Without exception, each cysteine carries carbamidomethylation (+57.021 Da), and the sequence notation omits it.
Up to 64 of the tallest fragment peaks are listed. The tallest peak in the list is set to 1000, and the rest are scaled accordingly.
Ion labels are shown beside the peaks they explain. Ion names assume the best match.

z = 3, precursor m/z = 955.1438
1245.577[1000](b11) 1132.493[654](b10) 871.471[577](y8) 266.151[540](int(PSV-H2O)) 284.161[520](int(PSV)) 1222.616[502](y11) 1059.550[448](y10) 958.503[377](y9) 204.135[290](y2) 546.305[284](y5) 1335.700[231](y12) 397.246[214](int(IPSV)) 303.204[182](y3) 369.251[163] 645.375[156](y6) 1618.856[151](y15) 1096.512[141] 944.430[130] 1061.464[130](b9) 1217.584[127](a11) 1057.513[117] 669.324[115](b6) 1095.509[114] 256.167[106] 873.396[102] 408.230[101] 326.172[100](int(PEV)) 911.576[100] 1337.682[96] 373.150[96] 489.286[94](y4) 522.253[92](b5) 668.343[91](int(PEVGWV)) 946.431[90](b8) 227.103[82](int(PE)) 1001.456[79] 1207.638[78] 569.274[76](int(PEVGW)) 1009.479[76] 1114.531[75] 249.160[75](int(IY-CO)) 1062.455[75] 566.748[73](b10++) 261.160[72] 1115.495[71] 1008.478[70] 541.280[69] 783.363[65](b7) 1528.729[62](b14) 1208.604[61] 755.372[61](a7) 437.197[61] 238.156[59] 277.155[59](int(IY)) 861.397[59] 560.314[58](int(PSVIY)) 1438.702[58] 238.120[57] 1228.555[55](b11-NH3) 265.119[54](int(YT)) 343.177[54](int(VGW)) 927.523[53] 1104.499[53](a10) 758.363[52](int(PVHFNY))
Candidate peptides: {"GMPVHFNYDAIPSVIYTSPEVGWVGK": "secure"}
Mods: none
Calculated monoisotopic mass: 2862.4051 Da
Precursor mass error: +1.6 ppm
Bonds covered: 17 of 25
Neutral mass: 2862.410 Da
Residues the ladder does not order: G1-H5, P12-V14, P19-E20, G25-K26

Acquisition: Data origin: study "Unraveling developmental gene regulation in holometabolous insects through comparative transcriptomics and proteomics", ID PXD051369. This one is from Bombyx mori. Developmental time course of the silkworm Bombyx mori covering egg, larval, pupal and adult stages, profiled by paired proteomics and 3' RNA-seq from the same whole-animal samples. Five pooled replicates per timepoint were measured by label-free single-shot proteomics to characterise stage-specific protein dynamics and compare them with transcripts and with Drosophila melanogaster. Experimental condition: material: whole animal; time: pupa, day 3 post-pupation; stage: pupa. The digesting enzyme was trypsin. These are HCD spectra acquired on Orbitrap Exploris 480.